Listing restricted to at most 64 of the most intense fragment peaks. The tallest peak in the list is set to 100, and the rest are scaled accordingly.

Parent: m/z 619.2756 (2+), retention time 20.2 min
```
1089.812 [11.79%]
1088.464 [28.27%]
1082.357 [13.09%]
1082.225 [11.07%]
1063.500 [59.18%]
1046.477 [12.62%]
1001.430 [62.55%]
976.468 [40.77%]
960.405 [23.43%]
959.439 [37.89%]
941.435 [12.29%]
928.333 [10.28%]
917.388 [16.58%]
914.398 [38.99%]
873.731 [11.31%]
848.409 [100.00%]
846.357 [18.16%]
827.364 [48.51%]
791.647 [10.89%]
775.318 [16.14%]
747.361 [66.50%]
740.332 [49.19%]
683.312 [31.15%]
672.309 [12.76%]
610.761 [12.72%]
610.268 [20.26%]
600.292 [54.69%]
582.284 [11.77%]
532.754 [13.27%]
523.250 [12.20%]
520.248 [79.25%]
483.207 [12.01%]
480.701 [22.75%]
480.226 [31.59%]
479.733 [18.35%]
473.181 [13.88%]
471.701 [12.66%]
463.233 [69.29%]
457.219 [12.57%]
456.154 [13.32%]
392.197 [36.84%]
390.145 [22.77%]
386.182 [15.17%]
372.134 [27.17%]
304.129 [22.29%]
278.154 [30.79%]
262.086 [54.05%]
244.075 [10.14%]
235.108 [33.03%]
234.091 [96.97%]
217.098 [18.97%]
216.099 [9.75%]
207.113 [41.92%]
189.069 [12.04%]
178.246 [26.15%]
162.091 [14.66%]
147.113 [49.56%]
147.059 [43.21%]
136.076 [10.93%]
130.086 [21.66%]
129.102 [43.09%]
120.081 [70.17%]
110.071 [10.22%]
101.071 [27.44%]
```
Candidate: (carb)-MSQTFHANMK (fairly high)
Elemental formula: C51H80N16O16S2
Calculated monoisotopic mass: 1236.5380 Da
Share of listed intensity explained: 64%
Cleavages seen: 9 of 9
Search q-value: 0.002
Precursor neutral mass: 1236.537 Da
Order not fixed by the main ion series: none
Peaks accounted for: Q immonium (101.071) | H immonium (110.071) | F immonium (120.081) | y1-H2O (129.102) | y1-NH3 (130.086) | a1 (147.059) | y1 (147.113) | int(SQ) (216.099) | a2 (234.091) | b2-H2O (244.075) | b2 (262.086) | y2 (278.154) | b3-H2O (372.134) | int(TFH) (386.182) | b3 (390.145) | y3 (392.197) | int(TFHA) (457.219) | y4 (463.233) | b8-H2O(2+) (471.701) | b4-H2O (473.181) | y8-H2O(2+) (479.733) | y8-NH3(2+) (480.226) | b8(2+) (480.701) | y9-H2O(2+) (523.250) | y5 (600.292) | precursor-H2O(2+) (610.268) | precursor-NH3(2+) (610.761) | y6 (747.361) | b6 (775.318) | b7 (846.357) | y7 (848.409) | y8-NH3 (959.439) | b8 (960.405) | y8 (976.468) | y9-NH3 (1046.477) | y9 (1063.500)

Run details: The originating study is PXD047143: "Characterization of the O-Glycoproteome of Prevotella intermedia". Source species: Prevotella intermedia ATCC 25611 = DSM 20706. Cells lysed and fractionated; SDS-PAGE into 12 gel segments, in-gel trypsin digestion; Dionex UHPLC with Orbitrap Fusion Lumos, FAIMS, HCD/CID/ETD/EThcD. Experimental condition: strain: ATCC 25611. Proteolysis was carried out with trypsin. The instrument in this experiment was Orbitrap Fusion Lumos.